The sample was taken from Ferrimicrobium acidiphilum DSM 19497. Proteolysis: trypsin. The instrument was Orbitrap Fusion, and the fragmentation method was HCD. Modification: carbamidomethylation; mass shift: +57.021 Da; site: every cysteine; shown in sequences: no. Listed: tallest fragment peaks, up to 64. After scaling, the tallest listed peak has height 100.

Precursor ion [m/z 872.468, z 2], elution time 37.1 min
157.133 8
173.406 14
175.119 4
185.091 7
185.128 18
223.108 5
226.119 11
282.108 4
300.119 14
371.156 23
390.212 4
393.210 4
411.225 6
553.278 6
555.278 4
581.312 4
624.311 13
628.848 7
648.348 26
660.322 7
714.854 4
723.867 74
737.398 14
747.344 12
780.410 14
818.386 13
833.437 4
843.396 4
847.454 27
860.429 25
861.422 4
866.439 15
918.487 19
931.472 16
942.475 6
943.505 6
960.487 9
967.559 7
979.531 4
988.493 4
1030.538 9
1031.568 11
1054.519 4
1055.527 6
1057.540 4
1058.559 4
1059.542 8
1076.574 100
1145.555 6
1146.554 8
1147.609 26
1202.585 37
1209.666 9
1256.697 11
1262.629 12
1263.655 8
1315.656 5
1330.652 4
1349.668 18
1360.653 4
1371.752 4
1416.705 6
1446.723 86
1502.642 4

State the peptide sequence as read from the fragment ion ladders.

The neutral mass is 1742.921 Da for the 2+ precursor at m/z 872.468.

y series read C-terminus first; origin at water plus a proton (19.018):
y1 175.119: +156.101 = R
y3 390.212: +215.093 = a gap, perhaps N + T, or Q + S
y4 553.278: +163.066 = Y
y5 624.311: +71.033 = A
y6 737.398: +113.087 = L/I
y7 866.439: +129.041 = E
y8 979.531: +113.092 = L/I
y9 1076.574: +97.043 = P
y10 1147.609: +71.035 = A
y11 1262.629: +115.020 = D
y12 1349.668: +87.039 = S
y13 1446.723: +97.055 = P
From the end of the y ladder to the whole peptide (MH+): 297.21 = an open gap

Together the steps give {297.21}PSDAPLELAY{215.093}R, with each open stretch written as its mass. Mass does not tell L from I, so L stands for either.

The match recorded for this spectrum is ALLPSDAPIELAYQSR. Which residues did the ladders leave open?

The gap of 297.21 is ALL, calculated 297.205.
The gap of 215.093 is QS, calculated 215.091.
Total: 1742.920 Da calculated, 1742.921 Da from the precursor.

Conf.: 99%
Ions assigned: 175.12 is y1 +R, 390.21 is y3 +QS, 553.28 is y4 +Y, 624.31 is y5 +A, 737.40 is y6 +L, 866.44 is y7 +E, 979.53 is y8 +I, 1076.57 is y9 +P, 1147.61 is y10 +A, 1262.63 is y11 +D, 1349.67 is y12 +S, 1446.72 is y13 +P, 723.87 is y13^2+, 780.41 is y14^2+ +L, 185.13 is b2 +AL, 1058.56 is y9-18, 1059.54 is y9-17, 714.85 is y13-18^2+, 157.13 is a2, 185.09 is int(PS), 282.11 is int(PSD-18), 300.12 is int(PSD), 371.16 is int(PSDA), 411.23 is int(APIE)